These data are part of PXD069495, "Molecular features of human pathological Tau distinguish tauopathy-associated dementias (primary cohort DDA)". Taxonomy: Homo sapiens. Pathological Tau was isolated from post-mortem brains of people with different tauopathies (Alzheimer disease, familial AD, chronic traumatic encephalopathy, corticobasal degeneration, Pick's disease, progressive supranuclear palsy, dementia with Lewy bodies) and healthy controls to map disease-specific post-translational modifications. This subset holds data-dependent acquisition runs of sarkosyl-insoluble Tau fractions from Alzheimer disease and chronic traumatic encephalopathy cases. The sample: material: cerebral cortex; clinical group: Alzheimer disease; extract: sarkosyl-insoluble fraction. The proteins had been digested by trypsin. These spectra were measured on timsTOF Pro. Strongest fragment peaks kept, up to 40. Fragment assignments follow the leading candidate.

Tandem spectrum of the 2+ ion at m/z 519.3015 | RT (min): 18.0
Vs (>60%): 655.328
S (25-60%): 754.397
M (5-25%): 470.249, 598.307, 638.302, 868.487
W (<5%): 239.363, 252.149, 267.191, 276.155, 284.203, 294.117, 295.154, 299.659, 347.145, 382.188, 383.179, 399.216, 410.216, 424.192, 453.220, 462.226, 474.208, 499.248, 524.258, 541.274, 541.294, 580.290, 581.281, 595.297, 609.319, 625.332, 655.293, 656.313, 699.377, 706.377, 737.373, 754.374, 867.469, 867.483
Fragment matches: 399.216 (y3), 470.249 (y4), 541.294 (y5), 598.307 (y6), 299.659 (y6^2+), 655.328 (y7), 754.397 (y8), 867.483 (y9), 295.154 (y2-17), 382.188 (y3-17), 453.220 (y4-17), 524.258 (y5-17), 580.290 (y6-18), 581.281 (y6-17), 638.302 (y7-17), 737.373 (y8-17)
Putative peptide: GLLVGGAASHR
Reliability: confident, 99%
Modified residues: none
Molecular formula: C44H76N16O13
Monoisotopic mass: 1036.5778 Da
Precursor error: +10.3 ppm
Backbone bonds with an ion: 7 of 10
Species: Homo sapiens
Specificity: one end was not made by the enzyme